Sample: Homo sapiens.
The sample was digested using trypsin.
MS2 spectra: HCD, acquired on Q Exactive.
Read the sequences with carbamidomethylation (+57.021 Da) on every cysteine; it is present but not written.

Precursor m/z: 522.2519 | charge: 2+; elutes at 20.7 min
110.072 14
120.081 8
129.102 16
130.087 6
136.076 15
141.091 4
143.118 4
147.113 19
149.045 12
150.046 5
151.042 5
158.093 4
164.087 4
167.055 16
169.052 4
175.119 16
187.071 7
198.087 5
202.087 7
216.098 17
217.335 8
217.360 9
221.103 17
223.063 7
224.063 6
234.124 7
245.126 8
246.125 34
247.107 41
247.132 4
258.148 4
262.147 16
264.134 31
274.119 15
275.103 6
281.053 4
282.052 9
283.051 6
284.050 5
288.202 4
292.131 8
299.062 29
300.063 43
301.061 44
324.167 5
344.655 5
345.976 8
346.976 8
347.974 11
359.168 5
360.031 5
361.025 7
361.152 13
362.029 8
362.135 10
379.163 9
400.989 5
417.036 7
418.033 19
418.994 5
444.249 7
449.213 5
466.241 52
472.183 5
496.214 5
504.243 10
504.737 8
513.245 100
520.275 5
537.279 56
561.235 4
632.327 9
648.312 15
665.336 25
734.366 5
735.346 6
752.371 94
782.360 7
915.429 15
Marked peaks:
175.12  y1 +R
262.15  y2 +S
466.24  y4 +GF
537.28  y5 +A
665.34  y6 +Q
752.37  y7 +S
915.43  y8 +Y
292.13  b2 +QY
379.16  b3 +S
782.36  b7
158.09  y1-NH3
245.13  y2-NH3
449.21  y4-NH3
648.31  y6-NH3
324.17  y6-H2O^2
734.37  y7-H2O
735.35  y7-NH3
274.12  b2-H2O
275.10  b2-NH3
361.15  b3-H2O
362.14  b3-NH3
561.24  b5-NH3
264.13  a2
513.25  parent-H2O^2
198.09  int. SQ-H2O
216.10  int. SQ
120.08  Imm-F
136.08  Imm-Y
Proposed sequence: QYSQAGFSR - high
PTMs: none | Mass error: +5.8 ppm | Matched intensity: 51% | Backbone bonds with an ion: 7 of 8 | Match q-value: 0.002 | Protein match: Stimulator of interferon genes protein (STING1, Q86WV6) | Position in protein: 273-281 | Organism: Homo sapiens | Neutral mass: 1042.489 Da